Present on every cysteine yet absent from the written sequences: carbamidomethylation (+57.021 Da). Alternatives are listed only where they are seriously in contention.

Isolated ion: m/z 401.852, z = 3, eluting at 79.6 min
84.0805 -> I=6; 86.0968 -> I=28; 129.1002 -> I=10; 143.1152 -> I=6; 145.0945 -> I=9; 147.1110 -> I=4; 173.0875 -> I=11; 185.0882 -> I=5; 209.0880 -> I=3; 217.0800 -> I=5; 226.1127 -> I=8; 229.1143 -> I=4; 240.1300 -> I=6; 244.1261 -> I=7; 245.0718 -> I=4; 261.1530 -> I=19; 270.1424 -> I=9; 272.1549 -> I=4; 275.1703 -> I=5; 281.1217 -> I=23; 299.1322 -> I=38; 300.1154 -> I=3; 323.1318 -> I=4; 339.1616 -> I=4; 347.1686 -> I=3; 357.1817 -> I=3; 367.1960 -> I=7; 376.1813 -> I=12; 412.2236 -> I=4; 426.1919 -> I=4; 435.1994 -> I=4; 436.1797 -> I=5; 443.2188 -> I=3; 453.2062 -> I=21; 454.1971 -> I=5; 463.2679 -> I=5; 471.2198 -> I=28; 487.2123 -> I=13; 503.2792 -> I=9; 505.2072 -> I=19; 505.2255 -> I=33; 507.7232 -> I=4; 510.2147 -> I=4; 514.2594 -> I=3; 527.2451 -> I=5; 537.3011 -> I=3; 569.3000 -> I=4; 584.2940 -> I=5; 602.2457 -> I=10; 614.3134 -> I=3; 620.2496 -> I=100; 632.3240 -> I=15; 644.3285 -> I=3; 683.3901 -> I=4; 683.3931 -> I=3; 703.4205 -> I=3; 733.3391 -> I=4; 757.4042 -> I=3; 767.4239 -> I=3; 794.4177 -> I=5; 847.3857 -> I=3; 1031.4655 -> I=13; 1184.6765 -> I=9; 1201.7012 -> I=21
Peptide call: TAPSNIDEDNK
Certainty: confident
Modifications: none | Chemical formula: C48H78N14O22 | Matched intensity: 64% | Backbone bonds with an ion: 9 of 10 | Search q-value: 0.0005 | Protein: Small ribosomal subunit protein uS3 (rpsC, P56010) | Residues: 28-38 | Species: Helicobacter pylori | Residues whose order the peaks leave open: T1-A2
Peak identities:
84.0805 K-NH3 immonium
86.0968 L/I immonium
145.0945 a2
147.1110 y1
244.1261 y2-NH3
261.1530 y2
270.1424 b3
281.1217 int PSN-H2O
299.1322 int PSN
339.1616 b4-H2O
357.1817 b4
376.1813 y3
453.2062 b5-H2O
454.1971 b5-NH3
471.2198 b5
487.2123 y4-H2O
505.2255 y4
507.7232 y9-NH3^2
527.2451 int PSNID
584.2940 b6
602.2457 y5-H2O
620.2496 y5
733.3391 y6
847.3857 y7
1031.4655 y9

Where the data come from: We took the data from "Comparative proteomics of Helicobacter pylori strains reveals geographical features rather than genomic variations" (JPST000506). Sample conditions: organism: Helicobacter pylori. Protease for the digest: trypsin.